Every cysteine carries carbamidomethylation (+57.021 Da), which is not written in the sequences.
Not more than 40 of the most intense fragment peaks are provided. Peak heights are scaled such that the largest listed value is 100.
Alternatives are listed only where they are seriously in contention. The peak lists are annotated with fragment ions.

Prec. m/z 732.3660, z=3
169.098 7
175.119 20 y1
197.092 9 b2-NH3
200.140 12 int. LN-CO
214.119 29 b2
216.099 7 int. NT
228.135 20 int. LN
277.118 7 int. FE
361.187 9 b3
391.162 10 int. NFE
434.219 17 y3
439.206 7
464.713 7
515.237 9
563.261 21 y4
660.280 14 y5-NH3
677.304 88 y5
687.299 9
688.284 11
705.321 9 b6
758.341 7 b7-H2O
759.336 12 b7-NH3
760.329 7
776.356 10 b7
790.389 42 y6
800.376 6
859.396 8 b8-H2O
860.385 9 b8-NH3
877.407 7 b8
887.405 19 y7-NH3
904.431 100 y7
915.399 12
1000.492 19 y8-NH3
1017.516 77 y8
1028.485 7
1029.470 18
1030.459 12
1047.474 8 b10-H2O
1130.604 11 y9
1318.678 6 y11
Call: VNFENTATSTILNINECVR (prob. 99%)
Chemical formula: C92H151N27O33S
Precursor mass error: +3.3 ppm
Cleavages seen: 13 of 18
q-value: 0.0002

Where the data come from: Species sampled: Sus scrofa domesticus. Sample conditions: material: decellularized heart extracellular matrix hydrogel. The digestion used trypsin. The spectra come from Q Exactive HF, and fragmentation was by HCD.